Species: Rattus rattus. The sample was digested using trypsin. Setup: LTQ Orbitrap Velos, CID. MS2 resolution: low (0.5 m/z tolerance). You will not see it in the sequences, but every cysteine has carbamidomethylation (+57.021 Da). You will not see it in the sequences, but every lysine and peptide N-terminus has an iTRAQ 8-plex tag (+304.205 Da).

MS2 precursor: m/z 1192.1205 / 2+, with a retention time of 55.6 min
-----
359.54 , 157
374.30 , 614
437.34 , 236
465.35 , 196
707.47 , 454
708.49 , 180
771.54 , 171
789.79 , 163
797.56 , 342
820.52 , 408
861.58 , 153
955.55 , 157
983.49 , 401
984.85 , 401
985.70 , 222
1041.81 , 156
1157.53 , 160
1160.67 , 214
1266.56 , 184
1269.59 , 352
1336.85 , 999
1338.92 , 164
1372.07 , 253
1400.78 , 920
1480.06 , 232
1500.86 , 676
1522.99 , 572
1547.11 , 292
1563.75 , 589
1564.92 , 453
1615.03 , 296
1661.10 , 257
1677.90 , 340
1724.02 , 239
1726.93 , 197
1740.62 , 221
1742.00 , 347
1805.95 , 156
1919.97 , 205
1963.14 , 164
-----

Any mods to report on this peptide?
Yes, the following: oxidation on M12.

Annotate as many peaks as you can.
861.58 y7
1400.78 y12
1563.75 y13 +Y
1805.95 y15 +EI
465.35 b1 +C
707.47 b3 +LE
820.52 b4 +I
983.49 b5 +Y
1336.85 b8 +PQQ
1522.99 b10 +AD
1157.53 y10-H2O
1724.02 b12-NH3
437.34 a1
955.55 a5
708.49 b3 isotope
1564.92 y13 isotope

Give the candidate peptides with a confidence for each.
CLEIYPQQADAM(ox)ELLLR 99%